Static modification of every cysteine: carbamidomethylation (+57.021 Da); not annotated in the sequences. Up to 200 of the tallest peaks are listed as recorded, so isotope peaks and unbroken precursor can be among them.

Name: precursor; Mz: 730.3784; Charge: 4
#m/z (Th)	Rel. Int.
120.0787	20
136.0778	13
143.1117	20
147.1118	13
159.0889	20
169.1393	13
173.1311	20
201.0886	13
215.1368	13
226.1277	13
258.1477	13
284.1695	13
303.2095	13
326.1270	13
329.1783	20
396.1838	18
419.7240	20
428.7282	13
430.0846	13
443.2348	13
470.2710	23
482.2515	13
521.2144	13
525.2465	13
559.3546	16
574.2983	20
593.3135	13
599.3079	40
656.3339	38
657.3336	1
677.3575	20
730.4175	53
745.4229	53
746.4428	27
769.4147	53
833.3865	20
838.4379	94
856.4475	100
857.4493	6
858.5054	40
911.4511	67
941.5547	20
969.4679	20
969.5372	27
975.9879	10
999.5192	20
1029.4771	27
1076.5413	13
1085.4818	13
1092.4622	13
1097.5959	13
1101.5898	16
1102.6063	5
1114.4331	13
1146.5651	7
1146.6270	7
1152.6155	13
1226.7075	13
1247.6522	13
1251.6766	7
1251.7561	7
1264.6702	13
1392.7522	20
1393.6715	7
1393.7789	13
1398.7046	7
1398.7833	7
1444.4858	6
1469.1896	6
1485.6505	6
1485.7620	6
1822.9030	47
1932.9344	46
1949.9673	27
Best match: ARELEGLSLQGDQEKYNELGEWILK
Conf.: 0.99
PTMs: none
Molecular formula: C129H204N34O43
Calculated monoisotopic mass: 2917.4822 Da
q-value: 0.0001
Residues the ladder does not order: A1-L4, G11-E14, N17-E18, G20-E21, W22-L24
Fragment annotation: 136.08: imm. Y | 147.11: y1+ | 159.09: imm. W | 329.18: SLQ internal | 419.72: b8-H2O++ | 428.73: b8++ | 470.27: b4+ | 559.35: y4+ | 599.31: b5+ | 656.33: b6+ | 657.33: b6+ 13C | 745.42: y6+ | 769.41: b7+ | 838.44: b8-H2O+ | 856.45: b8+ | 857.45: b8+ 13C | 858.51: y7+ | 911.45: y15++ | 969.54: b9+ | 1097.60: b10+ | 1101.59: y9+ | 1247.65: y10-NH3+ | 1264.67: y10+ | 1392.75: y11+ | 1932.93: y16-NH3+ | 1949.97: y16+

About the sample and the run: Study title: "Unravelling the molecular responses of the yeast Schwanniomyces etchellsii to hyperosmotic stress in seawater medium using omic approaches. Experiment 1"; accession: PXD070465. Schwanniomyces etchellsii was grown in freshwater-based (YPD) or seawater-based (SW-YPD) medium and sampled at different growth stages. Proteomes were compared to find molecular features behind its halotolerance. Sample details: organism: Schwanniomyces etchellsii; strain: CECT 11406; material: yeast cells. The proteins underwent trypsin digestion. Note that the instrument was TripleTOF 6600+.